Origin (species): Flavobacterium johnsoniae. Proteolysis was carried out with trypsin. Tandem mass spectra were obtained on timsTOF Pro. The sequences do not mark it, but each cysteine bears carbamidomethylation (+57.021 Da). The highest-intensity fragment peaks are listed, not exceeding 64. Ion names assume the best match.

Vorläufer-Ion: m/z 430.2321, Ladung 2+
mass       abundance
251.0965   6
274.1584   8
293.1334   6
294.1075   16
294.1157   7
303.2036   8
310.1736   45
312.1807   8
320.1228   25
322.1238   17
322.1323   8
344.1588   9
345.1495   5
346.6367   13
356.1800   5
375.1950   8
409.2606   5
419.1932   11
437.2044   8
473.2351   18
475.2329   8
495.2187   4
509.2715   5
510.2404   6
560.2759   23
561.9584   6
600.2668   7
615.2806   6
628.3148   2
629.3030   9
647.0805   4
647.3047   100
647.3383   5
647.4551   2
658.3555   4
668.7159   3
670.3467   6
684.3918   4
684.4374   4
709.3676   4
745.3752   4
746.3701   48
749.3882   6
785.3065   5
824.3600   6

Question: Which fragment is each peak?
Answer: 310.1736 (y2); 473.2351 (y3); 560.2759 (y4); 647.3047 (y5); 746.3701 (y6); 629.3030 (y5-H2O); 437.2044 (int(VSSY))

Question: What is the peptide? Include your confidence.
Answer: LVSSYYK
Estimated probability: 99%

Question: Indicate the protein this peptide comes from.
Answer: DUF3570 domain-containing protein (BKM63_16685, A0A1J7BP85), residues 41 to 47; the same sequence is also encoded elsewhere (other genes: 1).

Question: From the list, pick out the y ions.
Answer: y2, y3, y4, y5 and y6.

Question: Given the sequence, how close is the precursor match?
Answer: With a calculated m/z of 430.2316, the error comes to +1.1 ppm.

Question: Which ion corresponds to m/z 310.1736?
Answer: The peak at m/z 310.1736 is the ion y2, which here means the last 2 residues (YK), charge 1+.